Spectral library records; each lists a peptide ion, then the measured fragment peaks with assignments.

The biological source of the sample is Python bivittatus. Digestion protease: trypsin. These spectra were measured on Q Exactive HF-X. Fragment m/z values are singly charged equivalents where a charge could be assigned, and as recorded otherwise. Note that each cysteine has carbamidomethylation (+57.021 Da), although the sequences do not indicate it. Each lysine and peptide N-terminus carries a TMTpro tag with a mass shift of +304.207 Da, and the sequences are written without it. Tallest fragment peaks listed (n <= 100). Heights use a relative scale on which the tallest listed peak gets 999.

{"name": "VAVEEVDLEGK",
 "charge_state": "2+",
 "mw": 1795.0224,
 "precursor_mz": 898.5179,
 "ions": [[110.072, 70], [120.081, 15], [136.076, 14], [138.055, 13], [173.129, 15], [173.150, 21], [175.119, 40], [179.170, 22], [201.123, 15, "int(VE-CO)"], [226.119, 12], [229.118, 13, "int(VE)"], [230.170, 207], [232.177, 35], [233.180, 99], [248.194, 27], [272.124, 13], [276.216, 16], [304.231, 18], [305.214, 215, "intact tag"], [323.225, 67], [348.257, 14], [358.161, 12, "int(VEE)"], [376.288, 172, "a1"], [388.288, 62], [403.280, 13], [404.283, 454, "b1"], [406.262, 22], [418.298, 14], [429.197, 14, "int(AVEE)"], [434.257, 58], [447.325, 19, "a2"], [451.320, 182, "y1"], [475.320, 298, "b2"], [508.342, 359, "y2"], [509.305, 21], [546.393, 31, "a3"], [547.340, 18], [574.389, 201, "b3"], [581.292, 13], [619.374, 19, "y3-H2O"], [622.388, 27], [626.358, 17], [637.384, 155, "y3"], [675.435, 12, "a4"], [690.357, 16], [703.430, 161, "b4"], [712.869, 12], [719.428, 24], [750.469, 247, "y4"], [788.482, 14], [804.477, 35, "a5"], [805.383, 18], [827.460, 12], [832.472, 219, "b5"], [860.517, 16], [865.495, 176, "y5"], [881.958, 15], [903.548, 49, "a6"], [931.543, 131, "b6"], [964.564, 113, "y6"], [974.417, 178], [1046.569, 344, "b7"], [1075.593, 14, "y7-H2O"], [1087.500, 74], [1091.582, 15], [1093.605, 100, "y7"], [1096.600, 68], [1131.659, 20, "a8"], [1132.575, 28], [1159.653, 105, "b8"], [1200.584, 25], [1204.639, 34, "y8-H2O"], [1222.650, 120, "y8"], [1236.629, 13], [1251.720, 366], [1288.696, 152, "b9"], [1321.718, 75, "y9"], [1345.716, 42, "b10"], [1363.728, 21], [1372.630, 36], [1392.754, 151, "y10"], [1491.820, 31], [1505.792, 20], [1563.858, 27], [1566.869, 39], [1569.789, 20], [1616.882, 35], [1618.870, 14], [1620.884, 28], [1622.894, 24], [1633.843, 19], [1634.892, 327], [1639.908, 557], [1659.916, 38], [1671.923, 38], [1689.932, 41], [1778.014, 60], [1796.030, 999, "parent"], [1825.903, 40], [1953.968, 14]]}
Posterior probability: 0.99

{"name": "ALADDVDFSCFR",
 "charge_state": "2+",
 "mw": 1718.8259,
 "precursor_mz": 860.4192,
 "ions": [[110.072, 16], [112.087, 31, "imm(R-NH3)"], [115.087, 12], [116.071, 20], [120.081, 131, "imm(F)"], [158.092, 51, "y1-NH3"], [175.119, 212, "y1"], [179.170, 17], [190.097, 21], [230.170, 122], [232.177, 27], [233.180, 47], [235.108, 18, "int(FS)"], [248.070, 16, "int(SC)"], [248.194, 12], [271.177, 15], [280.111, 27, "int(CF-CO)"], [302.098, 12, "int(ADD)"], [304.129, 14], [304.230, 11], [305.161, 69, "y2-NH3"], [305.214, 118, "intact tag"], [308.106, 15, "int(CF)"], [322.187, 43, "y2"], [323.225, 32], [348.256, 90, "a1"], [376.251, 263, "b1"], [377.128, 22, "int(FSC-H2O)"], [390.303, 27], [395.138, 12, "int(FSC)"], [416.262, 12], [418.298, 52], [451.319, 26], [461.341, 17, "a2"], [465.191, 49, "y3-NH3"], [482.218, 36, "y3"], [489.336, 110, "b2"], [515.331, 14], [516.194, 11], [547.341, 34], [552.223, 29, "y4-NH3"], [560.373, 70, "b3"], [569.250, 60, "y4"], [614.399, 40], [625.311, 13], [661.383, 33], [675.399, 96, "b4"], [698.307, 20, "y5-H2O"], [699.290, 34, "y5-NH3"], [716.318, 878, "y5"], [774.468, 14], [790.427, 209, "b5"], [798.476, 25], [814.319, 28, "y6-NH3"], [830.473, 206], [831.345, 49, "y6"], [889.495, 137, "b6"], [930.414, 447, "y7"], [931.540, 11], [946.503, 15], [1004.522, 241, "b7"], [1027.429, 16, "y8-H2O"], [1028.415, 26, "y8-NH3"], [1045.441, 360, "y8"], [1105.571, 53], [1151.586, 25, "b8"], [1156.604, 12], [1160.469, 68, "y9"], [1172.625, 53], [1204.638, 26], [1220.613, 16, "b9-H2O"], [1231.505, 106, "y10"], [1238.623, 21, "b9"], [1302.674, 49], [1344.590, 139, "y11"], [1398.641, 13, "b10"], [1415.623, 46], [1415.752, 19], [1487.656, 36], [1487.791, 15], [1490.670, 57], [1490.800, 17], [1541.671, 83], [1541.806, 41], [1544.683, 110], [1545.819, 57], [1547.689, 77], [1558.828, 273], [1559.693, 486], [1562.840, 281], [1563.707, 999], [1586.684, 19], [1589.695, 13], [1592.710, 56], [1655.956, 42], [1656.825, 23], [1701.821, 35], [1701.945, 18], [1719.832, 917, "parent"], [1719.962, 471]]}
Posterior probability: 0.99

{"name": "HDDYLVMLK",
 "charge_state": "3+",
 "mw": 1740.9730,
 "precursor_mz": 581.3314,
 "ions": [[110.072, 12, "imm(H)"], [136.076, 129, "imm(Y)"], [155.118, 21], [172.115, 12], [185.165, 11], [203.121, 26, "int(VM-CO)"], [207.643, 19], [209.424, 11], [217.137, 31], [221.640, 47, "b1++"], [230.170, 36], [231.116, 13, "int(VM)"], [233.180, 11], [305.214, 32, "intact tag"], [323.224, 10], [336.165, 14], [388.288, 11], [417.697, 10], [442.273, 41, "b1"], [451.320, 290, "y1"], [557.300, 82, "b2"], [564.404, 204, "y2"], [600.342, 17], [654.316, 15, "b3-H2O"], [672.327, 999, "b3"], [695.444, 182, "y3"], [789.385, 44], [794.513, 71, "y4"], [807.395, 429, "a4"], [835.390, 665, "b4"], [902.468, 26], [920.479, 99, "a5"], [948.474, 221, "b5"], [1019.547, 14, "a6"], [1047.542, 30, "b6"]]}
Posterior probability: 0.99

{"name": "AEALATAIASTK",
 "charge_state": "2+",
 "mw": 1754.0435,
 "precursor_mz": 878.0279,
 "ions": [[110.072, 59], [120.081, 113], [124.087, 21], [136.076, 73], [141.102, 29], [143.118, 18], [169.097, 52], [173.150, 22], [175.119, 39], [179.170, 25], [185.092, 21], [226.082, 19], [230.170, 236], [232.177, 40], [233.180, 106], [244.093, 28], [248.194, 17], [298.140, 56], [305.214, 203, "intact tag"], [323.225, 93], [348.257, 52, "a1"], [376.251, 159, "b1"], [376.287, 22], [388.288, 59], [390.304, 61], [404.282, 62], [418.299, 151], [425.226, 18], [451.320, 470, "y1"], [477.299, 28, "a2"], [505.294, 190, "b2"], [522.357, 31], [531.383, 81], [535.324, 57], [538.352, 100], [548.337, 26, "a3"], [550.388, 46], [552.368, 130, "y2"], [576.332, 261, "b3"], [590.348, 18], [602.420, 52], [606.360, 64], [609.389, 109], [639.400, 247, "y3"], [643.359, 43], [648.377, 31], [661.383, 17], [661.421, 35, "a4"], [679.430, 35], [689.415, 271, "b4"], [706.443, 82], [710.437, 254, "y4"], [717.447, 111], [724.417, 72], [735.404, 96], [760.452, 251, "b5"], [786.468, 28], [789.444, 50], [792.516, 21], [795.455, 58], [803.495, 420], [805.484, 49], [823.521, 130, "y5"], [843.489, 71, "b6-H2O"], [849.445, 51], [861.500, 156, "b6"], [894.558, 113, "y6"], [896.502, 54], [902.530, 21], [904.542, 21, "a7"], [914.527, 183, "b7-H2O"], [923.549, 24], [924.554, 37], [932.537, 237, "b7"], [951.548, 107], [978.489, 157], [995.606, 136, "y7"], [1015.554, 17], [1037.594, 32], [1045.623, 199, "b8"], [1066.643, 131, "y8"], [1116.659, 123, "b9"], [1125.556, 31], [1179.729, 51, "y9"], [1182.579, 104], [1193.632, 59], [1203.694, 38, "b10"], [1250.765, 52, "y10"], [1286.724, 22, "b11-H2O"], [1295.658, 18], [1379.806, 31, "y11"], [1450.842, 23], [1522.875, 25], [1525.891, 28], [1575.897, 40], [1579.904, 34], [1593.913, 281], [1598.930, 513], [1737.033, 72], [1755.050, 999, "parent"]]}
Posterior probability: 0.99

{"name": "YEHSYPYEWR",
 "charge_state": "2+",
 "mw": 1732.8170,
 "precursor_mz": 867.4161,
 "ions": [[110.072, 26, "imm(H)"], [136.076, 13, "imm(Y)"], [158.092, 31, "y1-NH3"], [159.092, 15, "imm(W)"], [175.119, 136, "y1"], [230.170, 52], [233.128, 29], [233.180, 23], [261.123, 33], [267.109, 12], [305.214, 51, "intact tag"], [323.225, 10], [327.145, 13], [344.172, 34, "y2-NH3"], [361.198, 327, "y2"], [390.166, 60, "int(PYE)"], [440.283, 55, "a1"], [468.278, 107, "b1"], [490.241, 13, "y3"], [553.229, 11, "int(YPYE)"], [569.326, 30, "a2"], [576.246, 17, "int(PYEW)"], [597.321, 116, "b2"], [690.322, 10], [706.385, 40, "a3"], [733.331, 54, "y5-NH3"], [734.379, 94, "b3"], [750.358, 136, "y5"], [793.417, 25, "a4"], [803.401, 59, "b4-H2O"], [806.325, 10], [811.343, 11], [821.412, 115, "b4"], [824.337, 20], [827.347, 17], [829.357, 24], [896.397, 14, "y6-NH3"], [913.421, 69, "y6"], [956.480, 54, "a5"], [966.464, 82, "b5-H2O"], [984.475, 120, "b5"], [1000.453, 105, "y7"], [1081.527, 17, "b6"], [1120.487, 16, "y8-NH3"], [1137.512, 219, "y8"], [1213.497, 18], [1216.596, 17, "a7"], [1218.516, 23], [1244.592, 28, "b7"], [1248.539, 13, "y9-H2O"], [1266.555, 93, "y9"], [1345.641, 22, "a8"], [1373.635, 82, "b8"], [1404.591, 16], [1421.608, 13], [1429.617, 40], [1486.641, 17], [1501.654, 32], [1504.662, 55], [1512.654, 17], [1517.670, 19], [1543.667, 16], [1555.666, 87], [1560.681, 162], [1572.687, 522], [1577.703, 999], [1601.685, 25], [1605.699, 72], [1715.807, 52], [1733.823, 773, "parent"]]}
Posterior probability: 0.99